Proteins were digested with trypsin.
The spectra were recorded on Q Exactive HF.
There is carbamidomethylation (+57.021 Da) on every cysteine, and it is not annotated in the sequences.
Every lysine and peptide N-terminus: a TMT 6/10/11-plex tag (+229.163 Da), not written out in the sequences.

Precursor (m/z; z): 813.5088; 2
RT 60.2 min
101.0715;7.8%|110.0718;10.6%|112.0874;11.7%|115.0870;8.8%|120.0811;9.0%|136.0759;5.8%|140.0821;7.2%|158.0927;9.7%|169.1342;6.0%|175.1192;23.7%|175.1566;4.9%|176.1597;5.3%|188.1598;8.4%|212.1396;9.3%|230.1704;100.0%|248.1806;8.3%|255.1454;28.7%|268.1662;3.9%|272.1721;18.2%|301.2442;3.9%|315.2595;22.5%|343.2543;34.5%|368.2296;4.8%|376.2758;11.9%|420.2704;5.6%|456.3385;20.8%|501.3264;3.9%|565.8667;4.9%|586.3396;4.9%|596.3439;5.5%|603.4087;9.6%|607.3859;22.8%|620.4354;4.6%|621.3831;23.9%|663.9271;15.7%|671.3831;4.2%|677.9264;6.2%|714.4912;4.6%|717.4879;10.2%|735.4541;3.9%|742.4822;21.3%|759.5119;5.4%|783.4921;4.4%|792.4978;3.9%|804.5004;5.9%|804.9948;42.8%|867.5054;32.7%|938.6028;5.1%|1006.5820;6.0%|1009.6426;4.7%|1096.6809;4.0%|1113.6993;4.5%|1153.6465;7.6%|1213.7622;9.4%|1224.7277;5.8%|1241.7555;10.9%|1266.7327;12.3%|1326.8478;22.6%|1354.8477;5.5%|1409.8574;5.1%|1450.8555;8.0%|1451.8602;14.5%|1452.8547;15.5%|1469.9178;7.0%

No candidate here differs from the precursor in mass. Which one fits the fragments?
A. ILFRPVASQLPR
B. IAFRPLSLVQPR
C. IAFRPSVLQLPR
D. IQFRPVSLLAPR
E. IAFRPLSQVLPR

A (ILFRPVASQLPR).

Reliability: firm, 99%
Interpreted peaks:
immonium Q: 101.0715
immonium R-NH3: 112.0874
immonium F: 120.0811
y1-NH3: 158.0927
y1: 175.1192
cleaved tag: 230.1704
y2-NH3: 255.1454
PVA internal: 268.1662
y2: 272.1721
a1: 315.2595
b1: 343.2543
y3-NH3: 368.2296
b2: 456.3385
PVASQL internal: 596.3439
b3: 603.4087
b9++: 621.3831
y6: 671.3831
b10++: 677.9264
b4-NH3: 742.4822
b4: 759.5119
parent-H2O++: 804.5004
parent-NH3++: 804.9948
y8: 867.5054
b6-NH3: 938.6028
y9-NH3: 1006.5820
b7-NH3: 1009.6426
b8-NH3: 1096.6809
b8: 1113.6993
y10-NH3: 1153.6465
a9: 1213.7622
b9-NH3: 1224.7277
b9: 1241.7555
y11-NH3: 1266.7327
a10: 1326.8478
b10: 1354.8477